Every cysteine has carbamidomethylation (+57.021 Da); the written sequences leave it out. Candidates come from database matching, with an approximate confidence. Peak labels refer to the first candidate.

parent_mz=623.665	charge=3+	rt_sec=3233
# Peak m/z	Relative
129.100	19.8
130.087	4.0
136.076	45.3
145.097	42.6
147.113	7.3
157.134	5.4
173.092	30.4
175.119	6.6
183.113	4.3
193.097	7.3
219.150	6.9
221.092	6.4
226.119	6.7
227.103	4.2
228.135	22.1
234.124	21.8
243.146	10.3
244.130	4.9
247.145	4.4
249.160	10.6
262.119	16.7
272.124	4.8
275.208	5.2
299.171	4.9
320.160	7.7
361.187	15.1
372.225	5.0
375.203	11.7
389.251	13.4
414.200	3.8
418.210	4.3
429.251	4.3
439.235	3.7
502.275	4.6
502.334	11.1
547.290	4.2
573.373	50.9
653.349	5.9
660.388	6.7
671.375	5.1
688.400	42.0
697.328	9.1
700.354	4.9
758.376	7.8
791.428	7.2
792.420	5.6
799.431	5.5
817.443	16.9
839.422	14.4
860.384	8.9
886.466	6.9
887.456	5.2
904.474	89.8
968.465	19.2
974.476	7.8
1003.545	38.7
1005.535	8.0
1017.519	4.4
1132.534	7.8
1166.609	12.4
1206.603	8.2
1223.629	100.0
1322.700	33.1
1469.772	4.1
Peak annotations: y1 at 147.11, y2 at 275.21, y3 at 389.25, y4 at 502.33, y5 at 573.37, y6 at 688.40, y7 at 817.44, y8 at 904.47, y9 at 1003.55, y9(2+) at 502.28, y10 at 1166.61, y11 at 1223.63, y12 at 1322.70, y13 at 1469.77, b2 at 173.09, b5 at 547.29, y1-NH3 at 130.09, y3-NH3 at 372.23, y6-NH3 at 671.38, y7-H2O at 799.43, y8-H2O at 886.47, y8-NH3 at 887.46, y11-NH3 at 1206.60, a2 at 145.10, GY-CO internal at 193.10, FV-CO internal at 219.15, GY internal at 221.09, IN internal at 228.14, NF-CO internal at 234.12, NK internal at 243.15, FV internal at 247.15, NF internal at 262.12, AIN internal at 299.17, VGY internal at 320.16, NFV internal at 361.19, INF internal at 375.20, N(deam)ALN internal at 414.20, NFVG internal at 418.21, immonium Y at 136.08
Shortlist:
* TAINFVGYVSEN(deam)ALNKK (confidence 0.99)
Modifications: deamidation on N12; Chemical formula: C84H133N21O27; Matched intensity: 79%; Source protein: Pyridine nucleotide-disulfide oxidoreductase (FUT82_17000, A0A0B7GSM5); Residues: 429-445; Neutral mass: 1867.973 Da; Order not fixed by the main ion series: T1-A2, I3-N4

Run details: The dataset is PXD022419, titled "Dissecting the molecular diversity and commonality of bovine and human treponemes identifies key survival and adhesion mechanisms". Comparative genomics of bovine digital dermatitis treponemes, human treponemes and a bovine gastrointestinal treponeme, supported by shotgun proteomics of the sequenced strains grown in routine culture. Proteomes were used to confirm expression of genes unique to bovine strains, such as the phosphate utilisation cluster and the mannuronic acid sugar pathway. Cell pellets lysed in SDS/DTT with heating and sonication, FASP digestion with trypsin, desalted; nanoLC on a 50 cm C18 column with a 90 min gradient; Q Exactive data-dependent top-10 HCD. Recorded for this sample: organism: Treponema phagedenis; material: cell pellet. Protein digestion was performed with trypsin. Recorded on Q Exactive.